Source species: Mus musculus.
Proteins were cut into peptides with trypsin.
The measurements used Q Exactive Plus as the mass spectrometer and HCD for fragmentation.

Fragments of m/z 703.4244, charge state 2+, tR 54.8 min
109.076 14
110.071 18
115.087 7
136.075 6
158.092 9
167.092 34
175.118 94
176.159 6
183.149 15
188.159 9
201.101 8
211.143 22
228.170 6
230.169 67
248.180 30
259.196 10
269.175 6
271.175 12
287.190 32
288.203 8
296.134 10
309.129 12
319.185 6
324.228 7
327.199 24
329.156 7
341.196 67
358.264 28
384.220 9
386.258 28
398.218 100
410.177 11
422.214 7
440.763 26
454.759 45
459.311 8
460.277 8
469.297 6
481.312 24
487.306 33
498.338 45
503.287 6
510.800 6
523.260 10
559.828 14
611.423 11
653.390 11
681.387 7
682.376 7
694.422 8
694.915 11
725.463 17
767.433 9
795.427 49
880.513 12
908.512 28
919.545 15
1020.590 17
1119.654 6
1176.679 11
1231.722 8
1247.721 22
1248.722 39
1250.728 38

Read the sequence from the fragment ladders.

Converting the precursor at m/z 703.4244 (2+) to neutral mass gives 1404.834 Da.

y ladder (C-terminus first), start = water + proton (19.018):
y1 175.118: +156.100 = R
y2 288.203: +113.085 = L/I
y4 498.338: +210.135 = a mass that would fit L/I + P
y5 611.423: +113.085 = L/I
y6 725.463: +114.040 = N
y7 919.545: +194.082 = H(+57.02)
y8 1020.590: +101.045 = T
y9 1119.654: +99.064 = V
Step from the final y ion to the whole peptide (MH+): 286.19 = G with the terminal +229.16

We read the b series from the N-terminus, starting from a proton (1.007):
b1 287.190: +286.183 = G with the terminal +229.16
b2 386.258: +99.068 = V
b3 487.306: +101.048 = T
b4 681.387: +194.081 = H(+57.02)
b5 795.427: +114.040 = N
b6 908.512: +113.085 = L/I
b? 1231.722: +323.210 = a gap of unknown composition
Taking water and the last b ion from MH+ leaves 156.11 = R

Putting the steps together: (tmt)-GVTH(cam)NL[210.135]LR. This is not a full sequence. L stands for leucine or isoleucine, which have the same mass.

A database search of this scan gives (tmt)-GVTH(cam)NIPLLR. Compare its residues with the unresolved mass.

PL weighs 210.137, for the gap of 210.135.
Peptide mass: 1404.840 Da (calculated).

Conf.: highly likely, 90%
Ion assignments:
* 110.07 = imm H
* 158.09 = y1-NH3
* 175.12 = y1
* 183.15 = IP-CO internal
* 211.14 = IP internal
* 230.17 = intact tag
* 259.20 = a1
* 271.18 = y2-NH3
* 287.19 = b1
* 288.20 = y2
* 296.13 = TH(cam) internal
* 309.13 = H(cam)N internal
* 324.23 = IPL internal
* 358.26 = a2
* 386.26 = b2
* 398.22 = b5^2
* 410.18 = TH(cam)N internal
* 422.21 = H(cam)NI internal
* 454.76 = b6^2
* 459.31 = a3
* 460.28 = y7^2
* 469.30 = b3-H2O
* 481.31 = y4-NH3
* 487.31 = b3
* 498.34 = y4
* 503.29 = b7^2
* 510.80 = y8^2
* 523.26 = TH(cam)NI internal
* 559.83 = b8^2
* 611.42 = y5
* 653.39 = a4
* 681.39 = b4
* 694.42 = p-H2O^2
* 694.92 = p-NH3^2
* 725.46 = y6
* 767.43 = a5
* 795.43 = b5
* 880.51 = a6
* 908.51 = b6
* 919.55 = y7
* 1020.59 = y8
* 1119.65 = y9
* 1231.72 = b9